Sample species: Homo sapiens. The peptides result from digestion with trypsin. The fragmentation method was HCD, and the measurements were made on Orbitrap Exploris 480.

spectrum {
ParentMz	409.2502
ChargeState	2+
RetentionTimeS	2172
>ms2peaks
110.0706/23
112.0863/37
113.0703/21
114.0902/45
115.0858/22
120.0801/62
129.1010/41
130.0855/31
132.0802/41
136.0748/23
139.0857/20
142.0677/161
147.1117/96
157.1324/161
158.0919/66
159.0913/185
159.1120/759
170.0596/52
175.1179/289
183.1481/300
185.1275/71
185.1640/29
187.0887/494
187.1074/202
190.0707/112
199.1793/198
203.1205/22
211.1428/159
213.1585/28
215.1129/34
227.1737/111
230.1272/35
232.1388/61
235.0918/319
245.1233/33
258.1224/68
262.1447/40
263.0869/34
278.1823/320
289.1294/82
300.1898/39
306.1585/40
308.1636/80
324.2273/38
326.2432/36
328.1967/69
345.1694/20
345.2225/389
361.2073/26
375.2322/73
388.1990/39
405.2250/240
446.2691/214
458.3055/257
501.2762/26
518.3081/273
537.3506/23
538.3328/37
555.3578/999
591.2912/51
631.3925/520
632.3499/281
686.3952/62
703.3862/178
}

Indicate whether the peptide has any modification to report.
Negative.

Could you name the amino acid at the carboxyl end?
Residue: arginine (R).

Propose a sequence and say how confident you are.
SVLIVMR, 99%

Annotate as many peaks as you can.
175.1179 y1, 306.1585 y2, 405.2250 y3, 518.3081 y4, 631.3925 y5, 187.1074 b2, 300.1898 b3, 158.0919 y1-17, 289.1294 y2-17, 388.1990 y3-17, 159.1120 a2, 326.2432 int. VLI, 112.0863 immonium R-17
Likely interfering peptide: MMPILGR (2+, m/z 409.22): 232.1388 y2, 263.0869 b2, 345.2225 y3, 458.3055 y4, 555.3578 y5, 686.3952 y6